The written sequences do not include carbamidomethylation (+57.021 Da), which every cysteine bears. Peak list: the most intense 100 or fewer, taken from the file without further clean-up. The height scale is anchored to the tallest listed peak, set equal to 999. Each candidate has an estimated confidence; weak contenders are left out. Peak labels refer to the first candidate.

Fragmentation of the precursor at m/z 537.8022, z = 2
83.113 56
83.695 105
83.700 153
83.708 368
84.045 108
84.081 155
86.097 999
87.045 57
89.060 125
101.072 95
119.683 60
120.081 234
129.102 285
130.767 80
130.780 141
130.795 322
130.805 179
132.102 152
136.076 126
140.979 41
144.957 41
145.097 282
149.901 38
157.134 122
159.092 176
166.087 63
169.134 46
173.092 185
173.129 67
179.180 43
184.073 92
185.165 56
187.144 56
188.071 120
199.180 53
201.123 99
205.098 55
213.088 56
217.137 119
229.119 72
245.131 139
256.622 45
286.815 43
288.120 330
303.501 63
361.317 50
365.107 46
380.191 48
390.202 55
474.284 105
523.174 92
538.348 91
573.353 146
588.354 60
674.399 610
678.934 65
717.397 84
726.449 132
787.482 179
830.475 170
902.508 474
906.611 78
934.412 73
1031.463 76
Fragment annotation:
* 86.097 = imm L/I
* 145.097 = a2
* 159.092 = imm W
* 173.092 = b2
* 173.129 = int(TV-CO)
* 201.123 = int(TV)
* 205.098 = y1
* 229.119 = int(DI)
* 288.120 = b3
* 474.284 = y3
* 573.353 = y4
* 674.399 = y5
* 787.482 = y6
* 902.508 = y7
Proposed sequence: TADITVLRW
Confidence in the match: firm
PTMs: none
Chemical formula: C49H79N13O14
Precursor mass error: +2.7 ppm
Explained intensity: 42%
Bonds covered: 6 of 8
Organism: Homo sapiens
Precursor neutral mass: 1073.590 Da
Residues whose order the peaks leave open: T1-A2, L7-R8

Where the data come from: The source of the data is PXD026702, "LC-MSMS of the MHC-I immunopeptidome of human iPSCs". Sample species: Homo sapiens. Cell pellets lysed in detergent buffer, MHC-I complexes immunoprecipitated with W6/32 beads, acid-eluted, peptides desalted on C18 stage tips; nanoLC C18 (56 or 106 min gradient) on Q Exactive HF, positive mode, top-20 DDA. Conditions of this sample: strain: Fibro-iPSC; material: cells; treatment: interferon gamma; dose: 40 ng/mL; time: 72 hours; extract: MHC class I immunoprecipitation (W6/32). The workflow contained no protease digestion step. Which instrument? Q Exactive HF.